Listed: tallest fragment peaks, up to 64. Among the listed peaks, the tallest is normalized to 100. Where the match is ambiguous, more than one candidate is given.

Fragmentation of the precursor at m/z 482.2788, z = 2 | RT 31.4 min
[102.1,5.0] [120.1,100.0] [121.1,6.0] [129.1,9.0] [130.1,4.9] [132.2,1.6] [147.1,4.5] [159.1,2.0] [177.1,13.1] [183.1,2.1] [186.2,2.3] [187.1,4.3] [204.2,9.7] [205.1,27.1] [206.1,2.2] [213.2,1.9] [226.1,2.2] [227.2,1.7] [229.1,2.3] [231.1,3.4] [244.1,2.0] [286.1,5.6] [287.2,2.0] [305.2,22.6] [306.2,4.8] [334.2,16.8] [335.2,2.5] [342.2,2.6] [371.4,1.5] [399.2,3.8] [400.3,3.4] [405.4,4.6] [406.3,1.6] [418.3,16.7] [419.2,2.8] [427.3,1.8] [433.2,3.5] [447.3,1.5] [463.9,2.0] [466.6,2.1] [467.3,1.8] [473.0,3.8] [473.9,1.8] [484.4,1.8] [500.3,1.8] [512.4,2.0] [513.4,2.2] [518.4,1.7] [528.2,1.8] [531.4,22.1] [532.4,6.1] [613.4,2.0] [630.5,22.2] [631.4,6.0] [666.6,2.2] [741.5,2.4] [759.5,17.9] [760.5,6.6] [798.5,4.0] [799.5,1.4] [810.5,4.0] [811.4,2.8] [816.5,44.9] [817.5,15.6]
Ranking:
* FGEVLLTGK, probability 99%
Elemental formula: C45H74N10O13
Theoretical neutral mass: 962.5437 Da
Precursor error: -0.7 ppm
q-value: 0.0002
Protein match: Carbohydrate-binding family 9 (Ccel_3463, B8I288)
Organism: Ruminiclostridium cellulolyticum
Observed mass: 962.543 Da
Residues the ladder does not order: none
Peak annotations:
m/z 816.5: y(8)
m/z 205.1: b(2)
m/z 305.2: y(3)
m/z 630.5: y(6)
m/z 531.4: y(5)
m/z 759.5: y(7)
m/z 334.2: b(3)
m/z 418.3: y(4)
m/z 177.1: a(2)
m/z 204.2: y(2)
m/z 129.1: y(1)-18
m/z 760.5: b(7)
m/z 532.4: y(5) isotope
m/z 147.1: y(1)
m/z 798.5: y(8)-18
m/z 433.2: b(4)
m/z 419.2: y(4) isotope
m/z 741.5: y(7)-18
m/z 186.2: y(2)-18
m/z 513.4: y(5)-18

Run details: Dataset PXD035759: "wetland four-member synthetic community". Recorded for this sample: organism: Ruminiclostridium cellulolyticum + Desulfovibrio vulgaris + Methanospirillum hungatei + Methanosaeta concilii; strain: H10 + Hildenborough + JF-1 + GP6; material: cells (quad-culture cell pellet); medium: modified VM medium with 10 g/L cellulose. The digestion used trypsin. Mass spectrometer LTQ Orbitrap Elite, fragmentation HCD. Expect fragment mass errors of up to 0.5 m/z.